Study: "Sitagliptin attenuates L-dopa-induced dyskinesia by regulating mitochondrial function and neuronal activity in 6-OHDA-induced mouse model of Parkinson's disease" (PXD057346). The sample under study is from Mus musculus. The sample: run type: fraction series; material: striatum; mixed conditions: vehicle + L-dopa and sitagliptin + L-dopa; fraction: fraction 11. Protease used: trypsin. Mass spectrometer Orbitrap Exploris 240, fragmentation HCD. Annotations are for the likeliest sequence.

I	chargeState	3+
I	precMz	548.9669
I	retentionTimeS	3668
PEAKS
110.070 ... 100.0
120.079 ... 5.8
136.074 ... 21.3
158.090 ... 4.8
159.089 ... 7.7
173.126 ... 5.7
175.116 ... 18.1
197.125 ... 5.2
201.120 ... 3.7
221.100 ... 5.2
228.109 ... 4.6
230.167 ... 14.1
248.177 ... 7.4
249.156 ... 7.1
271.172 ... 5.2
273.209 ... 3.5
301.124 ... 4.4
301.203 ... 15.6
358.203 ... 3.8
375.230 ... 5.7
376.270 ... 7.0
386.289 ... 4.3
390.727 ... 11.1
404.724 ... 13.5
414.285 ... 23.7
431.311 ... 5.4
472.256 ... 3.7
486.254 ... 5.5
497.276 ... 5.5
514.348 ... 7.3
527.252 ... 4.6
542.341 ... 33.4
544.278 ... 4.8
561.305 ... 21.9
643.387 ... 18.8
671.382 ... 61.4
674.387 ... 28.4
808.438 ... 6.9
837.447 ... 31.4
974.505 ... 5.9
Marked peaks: imm. H at 110.07; imm. Y at 136.07; y1-NH3+ at 158.09; imm. W at 159.09; int SL-CO at 173.13; y1+ at 175.12; int SL at 201.12; whole tag at 230.17; y2-NH3+ at 271.17; a1+ at 273.21; int HY at 301.12; b1+ at 301.20; y3-NH3+ at 358.20; y3+ at 375.23; a2+ at 386.29; b5++ at 404.72; b2+ at 414.29; b6++ at 486.25; a3+ at 514.35; b3+ at 542.34; y4-NH3+ at 544.28; y4+ at 561.31; a4+ at 643.39; b4+ at 671.38; y5+ at 674.39; b5+ at 808.44; y6+ at 837.45; y7+ at 974.51
Best match: [TMT6plex]-ALQEHYIWSLR (confident)
Formula: C74[13C]4H118N19[15N]O19
Calculated monoisotopic mass: 1643.8987 Da
Precursor error: -12.0 ppm
Cleavages seen: 9 of 10
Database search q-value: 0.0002
Protein: Myosin phosphatase Rho-interacting protein (Mprip, Q5SWZ5)
Protein's organism: Mus musculus
Precursor neutral mass: 1643.879 Da
Residues the ladder does not order: S9-L10